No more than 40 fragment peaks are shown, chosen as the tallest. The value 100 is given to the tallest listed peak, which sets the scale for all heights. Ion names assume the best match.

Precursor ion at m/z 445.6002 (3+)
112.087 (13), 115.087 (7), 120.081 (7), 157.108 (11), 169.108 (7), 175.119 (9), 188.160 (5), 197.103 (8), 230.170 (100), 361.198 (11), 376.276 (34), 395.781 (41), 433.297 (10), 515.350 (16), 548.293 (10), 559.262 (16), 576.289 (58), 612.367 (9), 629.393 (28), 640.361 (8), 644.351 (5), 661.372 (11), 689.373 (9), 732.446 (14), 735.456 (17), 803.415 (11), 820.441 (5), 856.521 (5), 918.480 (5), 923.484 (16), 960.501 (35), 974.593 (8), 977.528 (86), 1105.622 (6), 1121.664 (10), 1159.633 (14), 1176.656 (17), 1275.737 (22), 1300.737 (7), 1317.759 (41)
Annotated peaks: 376.276 y1 +K[TMT6plex], 974.593 y6, 1121.664 y7 +F, 361.198 b3 +RGF, 576.289 b5 +TN, 689.373 b6 +I, 803.415 b7 +N, 515.350 y2-NH3, 629.393 y3-NH3, 856.521 y5-NH3, 197.103 b2-NH3, 559.262 b5-NH3, 548.293 a5, 112.087 Imm-R-NH3, 120.081 Imm-F, 230.170 tag ion
Potential peptides:
1) RGFTNINRK[TMT6plex] (99%)
Modifications: a TMT 6/10/11-plex tag on K9
Formula: C55[13C]4H100N19[15N]O15
Precursor mass error: +0.5 ppm
Backbone bonds with an ion: 6 of 8
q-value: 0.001
From protein: Large ribosomal subunit protein uL15 (rplO, P0A0F5)
Position in protein: 64-72

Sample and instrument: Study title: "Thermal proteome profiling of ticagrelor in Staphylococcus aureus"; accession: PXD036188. The biological source of the sample is Staphylococcus aureus. Recorded for this sample: tmt mix: ticagrelor doses and temperatures (2D thermal proteome profiling). Cleaved with trypsin. The spectra were recorded on Q Exactive.